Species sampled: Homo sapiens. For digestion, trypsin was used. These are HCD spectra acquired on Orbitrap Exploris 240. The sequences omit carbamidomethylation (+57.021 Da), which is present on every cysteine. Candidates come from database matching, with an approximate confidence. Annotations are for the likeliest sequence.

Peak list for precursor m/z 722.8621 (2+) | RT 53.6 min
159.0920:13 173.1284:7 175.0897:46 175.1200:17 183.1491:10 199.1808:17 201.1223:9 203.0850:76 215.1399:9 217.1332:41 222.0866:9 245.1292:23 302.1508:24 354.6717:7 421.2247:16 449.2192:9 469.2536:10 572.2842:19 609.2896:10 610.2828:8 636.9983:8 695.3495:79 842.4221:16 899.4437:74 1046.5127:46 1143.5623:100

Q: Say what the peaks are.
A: 175.1200 y1 | 469.2536 y3 | 695.3495 y5 | 842.4221 y6 | 899.4437 y7 | 1046.5127 y8 | 1143.5623 y9 | 572.2842 y9²⁺ | 203.0850 b2 | 302.1508 b3 | 175.0897 a2 | 217.1332 int. PF-CO | 245.1292 int. PF | 449.2192 int. PFGF

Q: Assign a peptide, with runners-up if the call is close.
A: AMVPFGFPEFFR
Estimated confidence: 99%
Next best: none in contention